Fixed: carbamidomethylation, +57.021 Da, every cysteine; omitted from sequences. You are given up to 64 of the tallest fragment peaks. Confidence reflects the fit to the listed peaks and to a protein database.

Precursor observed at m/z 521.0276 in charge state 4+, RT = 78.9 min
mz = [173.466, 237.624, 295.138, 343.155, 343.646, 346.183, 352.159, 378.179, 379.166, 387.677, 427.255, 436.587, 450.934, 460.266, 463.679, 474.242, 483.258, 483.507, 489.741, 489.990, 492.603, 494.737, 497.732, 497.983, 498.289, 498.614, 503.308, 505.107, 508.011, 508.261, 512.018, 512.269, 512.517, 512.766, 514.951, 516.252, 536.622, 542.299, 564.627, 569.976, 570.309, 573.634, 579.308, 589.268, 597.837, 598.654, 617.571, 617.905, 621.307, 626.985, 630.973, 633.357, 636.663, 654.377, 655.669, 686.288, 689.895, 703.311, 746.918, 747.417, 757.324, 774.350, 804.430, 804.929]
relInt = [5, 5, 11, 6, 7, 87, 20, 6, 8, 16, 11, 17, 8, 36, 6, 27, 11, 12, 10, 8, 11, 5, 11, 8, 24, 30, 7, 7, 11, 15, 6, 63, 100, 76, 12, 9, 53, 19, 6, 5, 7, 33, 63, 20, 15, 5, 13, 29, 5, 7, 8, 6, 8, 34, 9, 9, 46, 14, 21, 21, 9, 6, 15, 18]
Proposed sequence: VGVFQHGKVEIIANDQGNR
Match probability: 0.90
Other possibilities: -
Chemical formula: C90H145N29O28; Precursor mass error: -0.0 ppm; Share of listed intensity explained: 49%; Bond coverage: 6 of 18; Precursor neutral mass: 2080.081 Da; Specificity: one end was not made by the enzyme
Interpreted peaks:
237.624 y4++
295.138 y5++
343.155 y6-H2O++
343.646 y6-NH3++
346.183 y3
352.159 y6++
379.166 y7-NH3++
387.677 y7++
427.255 internal EIIA
436.587 b12+++
460.266 b13+++
474.242 y4
536.622 b15+++
579.308 b16+++
589.268 y5
597.837 b11++
654.377 b12++
686.288 y6-NH3
689.895 b13++
703.311 y6
746.918 b14++
747.417 b14++ iso1
757.324 y7-NH3
774.350 y7
804.430 b15++
804.929 b15++ iso1

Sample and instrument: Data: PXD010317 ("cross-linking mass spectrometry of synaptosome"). organism=Mus musculus. Peptides were produced with trypsin as the protease. Run on LTQ Orbitrap Elite, fragmented with CID.